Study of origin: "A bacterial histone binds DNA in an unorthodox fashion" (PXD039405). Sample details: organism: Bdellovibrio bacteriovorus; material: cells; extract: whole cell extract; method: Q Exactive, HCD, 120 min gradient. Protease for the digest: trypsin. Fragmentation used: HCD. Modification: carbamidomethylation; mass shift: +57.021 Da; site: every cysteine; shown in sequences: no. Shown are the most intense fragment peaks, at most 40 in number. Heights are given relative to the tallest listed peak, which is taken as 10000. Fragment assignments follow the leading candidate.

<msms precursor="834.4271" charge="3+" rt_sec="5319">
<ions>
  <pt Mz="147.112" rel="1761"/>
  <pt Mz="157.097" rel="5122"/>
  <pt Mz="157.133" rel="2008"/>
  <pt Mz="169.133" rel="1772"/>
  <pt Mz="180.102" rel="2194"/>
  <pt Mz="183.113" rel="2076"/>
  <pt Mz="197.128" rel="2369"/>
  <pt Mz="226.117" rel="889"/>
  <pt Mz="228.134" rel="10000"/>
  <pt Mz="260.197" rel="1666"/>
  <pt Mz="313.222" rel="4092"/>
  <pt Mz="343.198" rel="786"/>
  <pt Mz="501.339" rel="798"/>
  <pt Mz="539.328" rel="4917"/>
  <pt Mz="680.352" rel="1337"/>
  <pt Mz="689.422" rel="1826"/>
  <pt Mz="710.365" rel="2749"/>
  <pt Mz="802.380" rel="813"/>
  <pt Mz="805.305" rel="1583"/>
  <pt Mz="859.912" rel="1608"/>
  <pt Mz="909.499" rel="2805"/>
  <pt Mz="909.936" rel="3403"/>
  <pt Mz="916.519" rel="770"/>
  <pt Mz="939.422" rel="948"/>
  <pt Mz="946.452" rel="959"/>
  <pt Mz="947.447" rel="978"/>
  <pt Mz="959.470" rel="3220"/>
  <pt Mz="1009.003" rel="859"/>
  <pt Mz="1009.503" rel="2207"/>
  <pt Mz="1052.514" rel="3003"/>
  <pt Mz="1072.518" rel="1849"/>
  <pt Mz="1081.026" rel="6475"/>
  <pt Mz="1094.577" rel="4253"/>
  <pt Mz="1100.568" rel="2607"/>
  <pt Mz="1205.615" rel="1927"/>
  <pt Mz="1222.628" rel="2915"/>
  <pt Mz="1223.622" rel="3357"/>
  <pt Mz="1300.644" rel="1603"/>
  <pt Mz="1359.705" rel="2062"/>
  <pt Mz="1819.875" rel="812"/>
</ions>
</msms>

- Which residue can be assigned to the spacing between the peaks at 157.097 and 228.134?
  Gap 71.037: alanine (A), residue mass 71.037.

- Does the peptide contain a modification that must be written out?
  No.

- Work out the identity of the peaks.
  y1 +K	147.11
y2 +I	260.20
y4 +QI	501.34
y6 +ST	689.42
y8 +GY	909.50
y10 +GQ	1094.58
y11 +Q	1222.63
y12 +H	1359.71
y12++	680.35
y16++	909.94
y17++ +V	959.47
y18++ +V	1009.00
y19++ +S	1052.51
y20++ +G	1081.03
b2 +VG	157.10
b3 +A	228.13
y11-NH3	1205.62
y20-NH3++	1072.52
int. TQI	343.20
y11 iso1	1223.62

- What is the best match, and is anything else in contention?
  1) VGAIGSVVTDDQHQGQGYSTQIIK - 0.99

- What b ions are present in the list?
  b2 and b3.

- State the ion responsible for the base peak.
  m/z 228.134: b3, the first 3 residues (VGA), charge 1+.

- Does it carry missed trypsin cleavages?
  Missed sites: 0.

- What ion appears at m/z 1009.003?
  m/z 1009.003, ion y18++, the last 18 residues (VVTDDQHQGQGYSTQIIK), charge 2+.